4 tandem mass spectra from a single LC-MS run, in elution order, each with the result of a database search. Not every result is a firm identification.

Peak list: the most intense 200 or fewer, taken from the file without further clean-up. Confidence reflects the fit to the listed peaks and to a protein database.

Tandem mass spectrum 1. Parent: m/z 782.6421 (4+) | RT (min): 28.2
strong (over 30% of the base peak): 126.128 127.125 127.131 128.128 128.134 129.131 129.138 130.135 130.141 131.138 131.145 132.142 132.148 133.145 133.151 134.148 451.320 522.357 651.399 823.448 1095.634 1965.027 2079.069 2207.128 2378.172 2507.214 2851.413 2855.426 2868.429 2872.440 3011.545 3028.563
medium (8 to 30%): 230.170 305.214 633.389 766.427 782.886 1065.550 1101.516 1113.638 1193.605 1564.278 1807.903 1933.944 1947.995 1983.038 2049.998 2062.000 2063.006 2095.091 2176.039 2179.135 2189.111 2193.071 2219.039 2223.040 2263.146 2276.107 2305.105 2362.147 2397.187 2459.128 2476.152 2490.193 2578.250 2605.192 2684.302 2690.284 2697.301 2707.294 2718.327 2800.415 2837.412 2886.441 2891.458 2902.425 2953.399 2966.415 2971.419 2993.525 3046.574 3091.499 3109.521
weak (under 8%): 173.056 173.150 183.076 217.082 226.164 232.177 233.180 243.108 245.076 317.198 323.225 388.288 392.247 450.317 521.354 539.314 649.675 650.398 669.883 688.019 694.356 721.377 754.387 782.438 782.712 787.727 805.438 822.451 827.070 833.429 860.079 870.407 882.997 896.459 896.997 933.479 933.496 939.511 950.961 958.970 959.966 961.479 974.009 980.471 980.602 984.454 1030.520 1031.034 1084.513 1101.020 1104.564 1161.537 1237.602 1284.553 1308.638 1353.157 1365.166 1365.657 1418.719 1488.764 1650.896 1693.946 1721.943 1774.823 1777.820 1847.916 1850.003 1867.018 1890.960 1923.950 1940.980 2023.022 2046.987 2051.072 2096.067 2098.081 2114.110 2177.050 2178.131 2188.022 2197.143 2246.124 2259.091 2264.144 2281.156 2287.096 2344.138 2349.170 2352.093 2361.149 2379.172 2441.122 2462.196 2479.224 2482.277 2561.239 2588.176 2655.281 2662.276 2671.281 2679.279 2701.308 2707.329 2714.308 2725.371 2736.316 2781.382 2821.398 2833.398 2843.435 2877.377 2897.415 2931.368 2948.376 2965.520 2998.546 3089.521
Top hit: [+304.2071]-SS[+79.9663]SK[+304.2071]DSRPSQAAGDNQGDEAK[+304.2071]
Estimated confidence: very low
Other candidates: [+304.2071]-SSS[+79.9663]K[+304.2071]DSRPSQAAGDNQGDEAK[+304.2071], very low; [+304.2071]-SSSK[+304.2071]DS[+79.9663]RPSQAAGDNQGDEAK[+304.2071], very low
Localization is not certain.
Fragment matches for the first candidate: {"126.128": "reporter ion", "127.125": "reporter ion", "127.131": "reporter ion", "128.128": "reporter ion", "128.134": "reporter ion", "129.131": "reporter ion", "129.138": "reporter ion", "130.135": "reporter ion", "130.141": "reporter ion", "131.138": "reporter ion", "131.145": "reporter ion", "132.142": "reporter ion", "132.148": "reporter ion", "133.145": "reporter ion", "133.151": "reporter ion", "134.148": "reporter ion", "226.164": "y1++", "305.214": "whole tag", "317.198": "y3-H2O++", "392.247": "b1", "451.320": "y1", "522.357": "y2", "633.389": "y3-H2O", "651.399": "y3", "669.883": "b7-H3PO4++", "766.427": "y4", "805.438": "y5-H2O", "823.448": "y5", "896.997": "b12-H3PO4++", "933.496": "y6-H2O", "958.970": "y16-H2O++", "980.602": "b4-H3PO4", "1065.550": "y7", "1095.634": "b5-H3PO4", "1193.605": "b5", "1237.602": "y9", "1308.638": "y10", "1418.719": "b7-H2O", "1564.278": "p++", "1650.896": "b10-H3PO4", "1721.943": "b11-H3PO4", "1847.916": "y15", "1850.003": "b13-H3PO4", "1890.960": "b12", "1947.995": "b13", "1965.027": "b14-H3PO4", "2079.069": "b15-H3PO4", "2207.128": "b16-H3PO4", "2287.096": "b16-H2O", "2305.105": "b16", "2362.147": "b17", "2459.128": "b18-H2O", "2482.277": "y18", "2588.176": "b19-H2O", "2736.316": "y20"}

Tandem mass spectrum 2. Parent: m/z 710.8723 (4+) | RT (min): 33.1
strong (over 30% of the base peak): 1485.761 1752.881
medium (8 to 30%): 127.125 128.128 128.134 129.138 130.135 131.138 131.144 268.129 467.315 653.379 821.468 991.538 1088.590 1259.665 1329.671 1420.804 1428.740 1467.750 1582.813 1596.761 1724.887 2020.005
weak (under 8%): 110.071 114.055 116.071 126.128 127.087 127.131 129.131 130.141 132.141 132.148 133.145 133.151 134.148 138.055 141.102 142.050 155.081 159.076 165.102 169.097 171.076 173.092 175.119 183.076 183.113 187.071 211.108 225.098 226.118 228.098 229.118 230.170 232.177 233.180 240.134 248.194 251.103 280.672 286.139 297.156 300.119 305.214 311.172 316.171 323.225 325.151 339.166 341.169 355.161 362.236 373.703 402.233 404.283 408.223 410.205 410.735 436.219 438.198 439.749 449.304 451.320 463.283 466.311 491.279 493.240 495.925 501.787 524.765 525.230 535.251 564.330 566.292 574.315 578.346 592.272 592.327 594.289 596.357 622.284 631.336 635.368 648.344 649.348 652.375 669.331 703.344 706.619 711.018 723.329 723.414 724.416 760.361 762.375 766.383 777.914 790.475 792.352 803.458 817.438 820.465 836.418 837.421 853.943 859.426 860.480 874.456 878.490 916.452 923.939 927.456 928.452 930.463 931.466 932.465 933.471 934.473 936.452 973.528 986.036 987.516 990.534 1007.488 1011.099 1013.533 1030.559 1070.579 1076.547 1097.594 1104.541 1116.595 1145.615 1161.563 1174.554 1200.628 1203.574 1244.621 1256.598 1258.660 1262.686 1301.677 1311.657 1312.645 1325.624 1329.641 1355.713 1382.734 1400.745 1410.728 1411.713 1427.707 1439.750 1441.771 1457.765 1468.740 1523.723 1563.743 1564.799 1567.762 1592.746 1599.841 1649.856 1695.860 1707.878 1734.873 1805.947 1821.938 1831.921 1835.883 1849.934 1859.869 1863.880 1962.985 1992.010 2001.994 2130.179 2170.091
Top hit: no peptide assigned

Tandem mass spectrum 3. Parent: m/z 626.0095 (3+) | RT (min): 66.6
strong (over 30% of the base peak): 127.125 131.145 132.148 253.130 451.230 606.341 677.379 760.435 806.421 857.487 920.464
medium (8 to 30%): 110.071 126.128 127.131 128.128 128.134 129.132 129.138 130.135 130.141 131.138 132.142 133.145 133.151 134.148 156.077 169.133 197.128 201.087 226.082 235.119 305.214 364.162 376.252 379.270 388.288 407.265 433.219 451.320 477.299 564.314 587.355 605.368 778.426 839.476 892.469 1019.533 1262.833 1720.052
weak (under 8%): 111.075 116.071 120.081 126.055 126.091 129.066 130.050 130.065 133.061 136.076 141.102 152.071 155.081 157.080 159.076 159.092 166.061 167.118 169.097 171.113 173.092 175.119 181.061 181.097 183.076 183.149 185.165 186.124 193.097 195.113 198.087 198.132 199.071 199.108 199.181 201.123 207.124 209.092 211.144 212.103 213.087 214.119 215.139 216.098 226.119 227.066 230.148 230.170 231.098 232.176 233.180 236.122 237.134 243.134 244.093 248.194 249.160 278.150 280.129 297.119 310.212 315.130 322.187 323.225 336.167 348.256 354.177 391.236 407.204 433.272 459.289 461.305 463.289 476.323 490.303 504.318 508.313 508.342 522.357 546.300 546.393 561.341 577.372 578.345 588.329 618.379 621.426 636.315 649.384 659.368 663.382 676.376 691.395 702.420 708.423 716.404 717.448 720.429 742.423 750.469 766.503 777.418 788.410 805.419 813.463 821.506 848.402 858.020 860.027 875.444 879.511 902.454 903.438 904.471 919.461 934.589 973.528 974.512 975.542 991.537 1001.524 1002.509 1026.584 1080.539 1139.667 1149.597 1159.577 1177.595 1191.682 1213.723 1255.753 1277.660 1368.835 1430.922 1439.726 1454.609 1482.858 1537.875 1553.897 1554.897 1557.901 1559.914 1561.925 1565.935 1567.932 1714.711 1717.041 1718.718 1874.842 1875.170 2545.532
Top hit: [+304.2071]-ATEAENVPPVIPTPH
Estimated confidence: high
Other candidates: -
Fragment matches: {"110.071": "imm(H)", "111.075": "imm(H) iso1", "126.128": "reporter ion", "127.125": "reporter ion", "127.131": "reporter ion", "128.128": "reporter ion", "128.134": "reporter ion", "129.132": "reporter ion", "129.138": "reporter ion", "130.135": "reporter ion", "130.141": "reporter ion", "131.138": "reporter ion", "131.145": "reporter ion", "132.142": "reporter ion", "132.148": "reporter ion", "133.145": "reporter ion", "133.151": "reporter ion", "134.148": "reporter ion", "156.077": "y1", "157.080": "y1 iso1", "167.118": "int(PP-CO)", "169.133": "int(VP-CO)", "171.113": "int(PT-CO)", "173.092": "int(EA-CO)", "181.097": "int(PT-H2O)", "183.076": "int(EA-H2O)", "183.149": "int(IP-CO)", "186.124": "int(NV-CO)", "195.113": "int(PP)", "197.128": "int(VP)", "198.132": "int(VP) iso1", "199.108": "int(PT)", "201.087": "int(EA)", "211.144": "int(IP)", "213.087": "int(TE-H2O)", "214.119": "int(NV)", "216.098": "int(EN-CO)", "226.082": "int(EN-H2O)", "226.119": "y4++", "231.098": "int(TE)", "235.119": "y2-H2O", "236.122": "y2-H2O iso1", "244.093": "int(EN)", "253.130": "y2", "297.119": "int(AEN-H2O)", "305.214": "whole tag", "310.212": "int(PVI)", "315.130": "int(AEN)", "336.167": "y3-H2O", "348.256": "a1", "354.177": "y3", "376.252": "b1", "407.265": "int(PPVI)", "433.219": "y4-H2O", "451.230": "y4", "459.289": "b2-H2O", "477.299": "b2", "504.318": "int(PPVIP)", "508.313": "int(PVIPT)", "546.300": "y5-H2O", "564.314": "y5", "578.345": "a3", "588.329": "b3-H2O", "605.368": "int(PPVIPT)", "606.341": "b3", "649.384": "a4", "659.368": "b4-H2O", "663.382": "y6", "677.379": "b4", "742.423": "y7-H2O", "760.435": "y7", "778.426": "a5", "788.410": "b5-H2O", "806.421": "b5", "839.476": "y8-H2O", "857.487": "y8", "892.469": "a6", "902.454": "b6-H2O", "903.438": "b6-NH3", "920.464": "b6", "991.537": "a7", "1001.524": "b7-H2O", "1002.509": "b7-NH3", "1019.533": "b7"}

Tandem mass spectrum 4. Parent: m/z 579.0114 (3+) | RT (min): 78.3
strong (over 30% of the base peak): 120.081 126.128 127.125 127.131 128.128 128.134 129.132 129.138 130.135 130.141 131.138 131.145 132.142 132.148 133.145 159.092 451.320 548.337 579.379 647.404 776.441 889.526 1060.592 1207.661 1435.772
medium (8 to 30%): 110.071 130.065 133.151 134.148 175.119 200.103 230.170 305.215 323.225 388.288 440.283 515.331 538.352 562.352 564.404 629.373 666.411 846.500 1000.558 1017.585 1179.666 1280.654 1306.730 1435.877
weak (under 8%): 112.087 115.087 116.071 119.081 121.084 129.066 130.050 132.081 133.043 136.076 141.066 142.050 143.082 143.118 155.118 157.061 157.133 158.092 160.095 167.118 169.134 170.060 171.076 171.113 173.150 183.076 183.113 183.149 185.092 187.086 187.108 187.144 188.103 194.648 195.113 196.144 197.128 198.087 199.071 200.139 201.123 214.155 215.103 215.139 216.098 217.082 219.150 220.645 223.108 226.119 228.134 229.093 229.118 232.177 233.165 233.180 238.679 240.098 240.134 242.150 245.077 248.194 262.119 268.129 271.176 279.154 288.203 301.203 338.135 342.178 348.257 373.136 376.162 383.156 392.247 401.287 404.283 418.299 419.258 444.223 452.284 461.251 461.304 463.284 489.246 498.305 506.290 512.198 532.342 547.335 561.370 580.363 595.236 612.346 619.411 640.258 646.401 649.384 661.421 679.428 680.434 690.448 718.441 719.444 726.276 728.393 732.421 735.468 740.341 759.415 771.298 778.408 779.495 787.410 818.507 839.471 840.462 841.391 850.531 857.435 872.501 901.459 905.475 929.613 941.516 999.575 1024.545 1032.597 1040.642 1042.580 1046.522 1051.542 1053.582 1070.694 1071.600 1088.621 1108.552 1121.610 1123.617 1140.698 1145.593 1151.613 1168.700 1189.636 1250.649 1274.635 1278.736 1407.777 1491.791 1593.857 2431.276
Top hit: K[+304.2071]DVAQIFNNILR
Estimated confidence: high
Other candidates: -
Fragment matches: {"112.087": "imm(R-NH3)", "120.081": "imm(F)", "121.084": "imm(F) iso1", "126.128": "reporter ion", "127.125": "reporter ion", "127.131": "reporter ion", "128.128": "reporter ion", "128.134": "reporter ion", "129.132": "reporter ion", "129.138": "reporter ion", "130.135": "reporter ion", "130.141": "reporter ion", "131.138": "reporter ion", "131.145": "reporter ion", "132.142": "reporter ion", "132.148": "reporter ion", "133.145": "reporter ion", "133.151": "reporter ion", "134.148": "reporter ion", "143.118": "int(VA-CO)", "158.092": "y1-NH3", "171.113": "int(VA)", "175.119": "y1", "187.108": "int(DV-CO)", "200.103": "int(AQ)", "200.139": "int(NI-CO)", "214.155": "int(QI-CO)", "215.103": "int(DV)", "228.134": "int(NI)", "229.093": "int(NN)", "242.150": "int(QI)", "262.119": "int(FN)", "271.176": "y2-NH3", "288.203": "y2", "305.215": "whole tag", "342.178": "int(NNI)", "376.162": "int(FNN)", "401.287": "y3", "489.246": "int(IFNN)", "498.305": "y4-NH3", "515.331": "y4", "548.337": "b2", "612.346": "y5-NH3", "619.411": "a3", "629.373": "y5", "647.404": "b3", "690.448": "a4", "718.441": "b4", "759.415": "y6-NH3", "776.441": "y6", "818.507": "a5", "846.500": "b5", "872.501": "y7-NH3", "889.526": "y7", "1000.558": "y8-NH3", "1017.585": "y8", "1071.600": "y9-NH3", "1088.621": "y9"}

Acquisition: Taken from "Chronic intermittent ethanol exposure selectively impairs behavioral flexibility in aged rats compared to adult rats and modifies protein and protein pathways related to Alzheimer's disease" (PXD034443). organism=Rattus norvegicus. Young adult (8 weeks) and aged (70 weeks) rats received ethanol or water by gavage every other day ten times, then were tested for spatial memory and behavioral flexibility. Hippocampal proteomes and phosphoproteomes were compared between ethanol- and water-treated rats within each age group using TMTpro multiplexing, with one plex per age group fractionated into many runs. Experimental condition: material: hippocampus; time: young adult (8 weeks old at start); tmt mix: ethanol gavage and water gavage rats; fraction: 15. Proteolysis was carried out with trypsin. Source instrument: Q Exactive HF.